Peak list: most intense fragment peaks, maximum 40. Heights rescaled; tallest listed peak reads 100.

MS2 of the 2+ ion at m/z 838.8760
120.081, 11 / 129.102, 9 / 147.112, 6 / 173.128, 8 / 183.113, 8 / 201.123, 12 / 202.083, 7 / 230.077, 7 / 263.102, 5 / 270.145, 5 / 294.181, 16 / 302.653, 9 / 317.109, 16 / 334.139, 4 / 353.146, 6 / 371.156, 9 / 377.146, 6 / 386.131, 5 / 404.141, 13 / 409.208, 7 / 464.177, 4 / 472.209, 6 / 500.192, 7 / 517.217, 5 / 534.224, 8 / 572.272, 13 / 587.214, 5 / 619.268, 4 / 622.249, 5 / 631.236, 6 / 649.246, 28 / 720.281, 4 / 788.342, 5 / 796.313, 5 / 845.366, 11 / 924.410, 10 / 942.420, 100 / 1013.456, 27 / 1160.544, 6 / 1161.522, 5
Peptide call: ISSNDFAPGSEYDFK (almost certain, 99%)
Formula: C75H105N17O27 | Matched intensity: 80% | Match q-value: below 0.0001 | Protein: Antigen II/3 (elp, Q05768) | Protein positions: 70-84
Labelled peaks: 942.420 y8; 649.246 int PGSEYD; 1013.456 y9; 294.181 y2; 317.109 int SND; 572.272 y4; 404.141 int SSND; 201.123 b2; 120.081 imm(F); 845.366 y7; 924.410 y8-H2O; 129.102 y1-H2O; 371.156 int PGSE; 173.128 a2; 183.113 b2-H2O; 202.083 int SN; 409.208 y3; 230.077 int ND; 377.146 int NDF; 147.112 y1; 270.145 b3-H2O; 263.102 int DF; 788.342 y6; 334.139 int DFA; 464.177 int SNDF

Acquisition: Biological source: Echinococcus multilocularis. Sample conditions: material: metacestode vesicle tissue; method: nanoLC C18, Q Exactive, data-dependent label-free. Proteins were proteolysed with trypsin. Fragmented using HCD.